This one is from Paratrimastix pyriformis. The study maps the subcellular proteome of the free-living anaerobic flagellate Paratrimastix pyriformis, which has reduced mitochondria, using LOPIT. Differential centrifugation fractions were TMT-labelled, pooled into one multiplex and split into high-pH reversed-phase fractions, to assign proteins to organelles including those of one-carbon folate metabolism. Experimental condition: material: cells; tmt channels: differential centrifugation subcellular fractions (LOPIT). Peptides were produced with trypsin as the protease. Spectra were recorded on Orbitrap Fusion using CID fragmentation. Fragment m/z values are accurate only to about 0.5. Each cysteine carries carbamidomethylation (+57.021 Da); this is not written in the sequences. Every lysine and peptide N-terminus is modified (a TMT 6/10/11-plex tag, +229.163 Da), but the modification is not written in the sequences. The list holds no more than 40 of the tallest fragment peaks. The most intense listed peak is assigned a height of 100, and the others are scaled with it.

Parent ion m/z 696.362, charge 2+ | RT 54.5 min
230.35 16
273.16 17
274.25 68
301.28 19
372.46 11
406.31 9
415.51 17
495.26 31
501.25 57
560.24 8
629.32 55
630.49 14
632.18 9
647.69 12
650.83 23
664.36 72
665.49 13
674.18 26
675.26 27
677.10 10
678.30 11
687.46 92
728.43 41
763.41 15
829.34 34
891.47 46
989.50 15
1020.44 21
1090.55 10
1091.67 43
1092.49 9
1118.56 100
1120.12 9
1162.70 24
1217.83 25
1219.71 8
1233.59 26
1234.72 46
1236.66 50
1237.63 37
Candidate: AAEQVTCEVR
How sure: 99%
Modifications: only the fixed ones
Formula: C54[13C]4H99N16[15N]O20S
Monoisotopic mass: 1390.7078 Da
Bond coverage: 9 of 9
Taxon: Paratrimastix pyriformis
Residues whose order the peaks leave open: none
Peak assignments:
mz,ion
273.16,a_1
274.25,y_2
301.28,b_1
372.46,b_2
501.25,b_3
560.24,b_8^2
629.32,b_4
630.49,b_4 iso1
664.36,y_5
665.49,y_5 iso1
687.46,p-H2O^2
728.43,b_5
763.41,y_6
829.34,b_6
891.47,y_7
989.50,b_7
1020.44,y_8
1090.55,a_8
1091.67,y_9
1092.49,y_9 iso1
1118.56,b_8
1217.83,b_9